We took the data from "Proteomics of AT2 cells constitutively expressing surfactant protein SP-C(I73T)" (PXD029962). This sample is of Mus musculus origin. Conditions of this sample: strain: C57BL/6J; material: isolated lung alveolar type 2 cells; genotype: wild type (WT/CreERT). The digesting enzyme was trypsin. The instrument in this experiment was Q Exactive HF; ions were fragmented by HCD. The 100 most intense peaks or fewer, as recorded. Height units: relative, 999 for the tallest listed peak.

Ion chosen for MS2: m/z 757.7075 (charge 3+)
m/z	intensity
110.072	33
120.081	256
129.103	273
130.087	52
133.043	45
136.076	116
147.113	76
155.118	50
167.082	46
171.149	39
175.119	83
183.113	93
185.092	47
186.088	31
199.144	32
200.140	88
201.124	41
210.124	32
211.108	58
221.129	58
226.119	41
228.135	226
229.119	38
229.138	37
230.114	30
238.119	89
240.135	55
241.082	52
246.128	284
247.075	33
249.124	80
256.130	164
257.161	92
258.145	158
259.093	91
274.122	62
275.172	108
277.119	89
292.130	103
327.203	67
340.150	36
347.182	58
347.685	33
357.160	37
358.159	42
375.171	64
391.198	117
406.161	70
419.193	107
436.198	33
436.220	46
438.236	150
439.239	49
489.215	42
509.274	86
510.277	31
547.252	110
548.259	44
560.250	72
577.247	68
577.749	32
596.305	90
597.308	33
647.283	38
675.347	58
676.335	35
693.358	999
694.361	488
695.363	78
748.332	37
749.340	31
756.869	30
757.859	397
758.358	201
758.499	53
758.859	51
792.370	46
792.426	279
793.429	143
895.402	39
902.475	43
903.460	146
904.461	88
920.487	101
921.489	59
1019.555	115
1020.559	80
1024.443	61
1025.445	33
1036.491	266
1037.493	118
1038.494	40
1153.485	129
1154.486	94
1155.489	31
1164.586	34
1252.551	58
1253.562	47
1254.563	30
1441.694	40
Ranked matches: {"MDKNASTFEEVVQVPSAYQK": "confident, 99%"}
Formula: C99H155N25O34S | Theoretical neutral mass: 2270.0889 Da | Cleavages seen: 18 of 19 | Protein: Src substrate cortactin (Cttn, Q60598) | Measured neutral mass: 2270.101 Da | Order taken from the database: M1-D2
Peak labels:
- 693.358: y6
- 694.361: y6 iso1
- 792.426: y7
- 129.103: y1-H2O
- 120.081: Imm-F
- 228.135: internal-VQ
- 256.130: internal-PSA
- 258.145: y2-NH3
- 438.236: y3
- 903.460: y8-NH3
- 793.429: y7 iso1
- 1153.485: b10
- 136.076: Imm-Y
- 1019.555: y9
- 547.252: internal-PSAYQ
- 275.172: y2
- 419.193: internal-PSAY
- 292.130: internal-YQ
- 920.487: y8
- 1154.486: b10 iso1
- 257.161: y2-H2O
- 259.093: internal-EE
- 596.305: y5
- 238.119: internal-PSA-H2O
- 277.119: internal-FE
- 200.140: internal-VQ-CO
- 904.461: y8-NH3 iso1
- 509.274: y4
- 1020.559: y9 iso1
- 249.124: internal-TF
- 695.363: y6 iso2
- 147.113: y1
- 560.250: b5
- 406.161: internal-FEE
- 577.247: b10²⁺
- 327.203: internal-VVQ
- 375.171: b3
- 1024.443: b9
- 921.489: y8 iso1
- 221.129: internal-TF-CO
- 1252.551: b11
- 675.347: y6-H2O
- 211.108: y3-NH3²⁺
- 347.182: y6²⁺
- 241.082: internal-EE-H2O
- 130.087: y1-NH3
- 439.239: y3 iso1
- 1253.562: b11 iso1
- 185.092: internal-PS
- 167.082: internal-PS-H2O
- 548.259: internal-PSAYQ iso1
- 902.475: y8-H2O
- 358.159: internal-EEV
- 489.215: b4
- 201.124: internal-EV-CO
- 895.402: b8
- 171.149: internal-VV-CO
- 647.283: b6
- 229.119: internal-EV
- 229.138: internal-VQ iso1
- 748.332: b7
- 357.160: b3-H2O
- 340.150: internal-EEV-H2O
- 676.335: y6-NH3
- 1025.445: b9 iso1
- 247.075: b2
- 347.685: y6²⁺ iso1
- 597.308: y5 iso1
- 199.144: internal-VV
- 577.749: b10²⁺ iso1
- 186.088: internal-NA
- 1155.489: b10 iso2
- 510.277: y4 iso1
- 749.340: b7 iso1
- 1254.563: b11 iso2